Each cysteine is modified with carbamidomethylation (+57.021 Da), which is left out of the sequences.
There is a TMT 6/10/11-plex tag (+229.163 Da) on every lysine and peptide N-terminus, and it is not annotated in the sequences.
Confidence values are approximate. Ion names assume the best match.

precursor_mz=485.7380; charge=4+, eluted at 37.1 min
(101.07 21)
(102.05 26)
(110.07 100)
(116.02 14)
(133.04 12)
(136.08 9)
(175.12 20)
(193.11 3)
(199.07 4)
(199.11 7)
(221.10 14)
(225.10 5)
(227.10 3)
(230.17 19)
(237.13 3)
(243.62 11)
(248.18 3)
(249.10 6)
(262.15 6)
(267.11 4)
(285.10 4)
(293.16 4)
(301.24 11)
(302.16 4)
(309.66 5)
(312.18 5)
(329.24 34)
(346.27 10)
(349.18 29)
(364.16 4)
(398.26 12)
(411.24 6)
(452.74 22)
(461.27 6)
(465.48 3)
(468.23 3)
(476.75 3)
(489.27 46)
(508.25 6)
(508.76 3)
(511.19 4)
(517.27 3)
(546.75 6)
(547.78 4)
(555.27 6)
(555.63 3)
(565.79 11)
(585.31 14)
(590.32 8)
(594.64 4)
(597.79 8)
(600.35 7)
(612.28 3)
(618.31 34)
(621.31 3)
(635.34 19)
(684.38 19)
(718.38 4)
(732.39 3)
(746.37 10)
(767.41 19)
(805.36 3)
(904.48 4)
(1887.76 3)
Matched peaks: y1 +R = 175.12, y2 +S = 262.15, y3 +S = 349.18, y4²⁺ +H = 243.62, y5 +V = 585.31, y5²⁺ = 293.16, y6 +V = 684.38, y10²⁺ = 597.79, b1 +V = 329.24, b2 +C = 489.27, b3 +E = 618.31, b4 +Q = 746.37, b7²⁺ +PEH = 555.27, y4-H2O = 468.23, y7-CH4SO = 767.41, y8-CH4SO = 904.48, y10-CH4SO²⁺ = 565.79, b7-NH3²⁺ = 546.75, a1 = 301.24, a2 = 461.27, a3 = 590.32, a4 = 718.38, internal PE-CO = 199.11, internal HS = 225.10, internal PE = 227.10, internal VH = 237.13, internal EH-H2O = 249.10, internal EH = 267.11, internal HM(+15.99) = 285.10, internal PEH = 364.16, internal PEHM(+15.99) = 511.19, imm Q = 101.07, imm E = 102.05, imm H = 110.07, imm C(cam) = 133.04, tag ion = 230.17
Suggested sequence: VCEQPEHM(+15.99)VVHSSR
ID confidence: 0.99
Mods: oxidation on M8 | Formula: C77[13C]4H131N24[15N]O26S2 | Calculated mass: 1938.9243 Da | Explained intensity: 74% | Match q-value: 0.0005 | Organism: Canis lupus | Precursor neutral mass: 1938.923 Da | Order not fixed by the main ion series: P5-H7

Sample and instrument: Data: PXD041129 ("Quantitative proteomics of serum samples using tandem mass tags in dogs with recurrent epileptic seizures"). Taxonomy: Canis lupus. Sample details: material: serum. The enzyme used for digestion was trypsin. The mass spectrometer was Q Exactive.